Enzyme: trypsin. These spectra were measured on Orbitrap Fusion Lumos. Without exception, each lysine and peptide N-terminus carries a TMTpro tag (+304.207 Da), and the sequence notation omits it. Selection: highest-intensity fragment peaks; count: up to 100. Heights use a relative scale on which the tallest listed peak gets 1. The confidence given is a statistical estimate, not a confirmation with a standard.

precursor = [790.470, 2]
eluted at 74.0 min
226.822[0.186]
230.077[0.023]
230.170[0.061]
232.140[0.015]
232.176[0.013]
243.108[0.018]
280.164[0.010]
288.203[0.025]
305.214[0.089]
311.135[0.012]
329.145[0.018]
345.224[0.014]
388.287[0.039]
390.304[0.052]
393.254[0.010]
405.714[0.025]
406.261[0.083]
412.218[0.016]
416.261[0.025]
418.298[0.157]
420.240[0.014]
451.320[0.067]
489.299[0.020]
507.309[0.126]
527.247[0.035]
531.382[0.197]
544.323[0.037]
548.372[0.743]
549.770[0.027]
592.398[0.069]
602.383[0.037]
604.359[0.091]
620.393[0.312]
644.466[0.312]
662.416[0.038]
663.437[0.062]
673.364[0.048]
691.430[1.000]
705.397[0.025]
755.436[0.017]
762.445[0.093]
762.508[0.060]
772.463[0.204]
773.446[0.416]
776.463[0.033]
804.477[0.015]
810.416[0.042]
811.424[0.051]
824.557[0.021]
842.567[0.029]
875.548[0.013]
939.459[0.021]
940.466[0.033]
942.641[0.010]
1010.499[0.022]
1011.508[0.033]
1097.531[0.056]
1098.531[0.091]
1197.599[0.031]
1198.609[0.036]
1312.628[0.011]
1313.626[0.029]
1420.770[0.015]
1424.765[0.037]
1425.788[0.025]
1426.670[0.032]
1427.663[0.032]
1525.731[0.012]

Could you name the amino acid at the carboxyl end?
That is lysine (K).

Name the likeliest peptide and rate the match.
DLASLPMPK, probability 90%

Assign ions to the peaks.
305.214 [whole tag] | 420.240 [b1] | 451.320 [y1] | 548.372 [y2] | 604.359 [b3] | 776.463 [y4] | 804.477 [b5]

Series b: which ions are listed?
b1, b3 and b5.

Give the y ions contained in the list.
y1, y2 and y4.

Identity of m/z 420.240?
Assignment for m/z 420.240: b1, i.e. the first residue (D), charge 1+.

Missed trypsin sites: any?
There are none.